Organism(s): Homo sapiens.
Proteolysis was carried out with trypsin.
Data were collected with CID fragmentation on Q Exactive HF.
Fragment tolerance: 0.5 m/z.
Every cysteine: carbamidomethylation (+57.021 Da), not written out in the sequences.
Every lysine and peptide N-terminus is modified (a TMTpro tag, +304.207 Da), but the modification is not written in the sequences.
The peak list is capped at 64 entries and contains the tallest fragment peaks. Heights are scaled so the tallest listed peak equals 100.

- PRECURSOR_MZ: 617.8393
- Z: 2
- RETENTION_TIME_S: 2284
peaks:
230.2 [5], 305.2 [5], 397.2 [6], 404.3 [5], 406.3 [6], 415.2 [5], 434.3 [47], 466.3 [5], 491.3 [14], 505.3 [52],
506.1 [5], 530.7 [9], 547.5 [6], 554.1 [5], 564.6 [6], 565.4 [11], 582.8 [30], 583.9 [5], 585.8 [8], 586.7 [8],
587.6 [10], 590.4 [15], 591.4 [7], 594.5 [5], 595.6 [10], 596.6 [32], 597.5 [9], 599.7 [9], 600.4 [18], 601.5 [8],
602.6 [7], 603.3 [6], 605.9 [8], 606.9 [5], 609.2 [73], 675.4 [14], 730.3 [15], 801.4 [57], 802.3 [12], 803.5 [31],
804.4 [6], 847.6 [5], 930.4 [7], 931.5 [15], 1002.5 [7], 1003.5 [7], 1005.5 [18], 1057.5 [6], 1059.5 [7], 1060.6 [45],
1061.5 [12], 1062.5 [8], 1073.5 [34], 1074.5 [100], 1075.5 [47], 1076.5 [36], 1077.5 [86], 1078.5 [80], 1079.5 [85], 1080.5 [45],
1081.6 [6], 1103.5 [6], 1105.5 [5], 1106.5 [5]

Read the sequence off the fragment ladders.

The precursor at m/z 617.8393 with charge 2+ has a neutral mass of 1233.664 Da.

Stepping through the b ions from the N-terminus, beginning from a proton (1.007):
b1 434.3: +433.3 = E with the terminal +304.21
b2 505.3: +71.0 = A
b4 675.4: +170.1 = a gap that fits A + V, or G + L/I (order open)
b5 803.5: +128.1 = Q
b6 931.5: +128.0 = Q
b7 1060.6: +129.1 = E
Spacing between the final b ion and MH+ minus water: 156.1 = R

These steps get as far as EA[170.1]QQER, leaving the gaps open.

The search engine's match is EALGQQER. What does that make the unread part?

170.1: LG, 170.106 by calculation
Peptide mass: 1233.664 Da (calculated).

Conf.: 0.99
Peak assignments: 609.2 (precursor-H2O^2), 801.4 (y7), 505.3 (b2), 434.3 (b1), 1060.6 (b7), 803.5 (b5), 600.4 (b3-H2O), 730.3 (y6), 931.5 (b6), 590.4 (a3), 675.4 (b4), 802.3 (y7 isotope), 1061.5 (b7 isotope), 601.5 (b3-H2O isotope), 406.3 (a1), 804.4 (b5 isotope), 415.2 (y3-NH3), 506.1 (b2 isotope)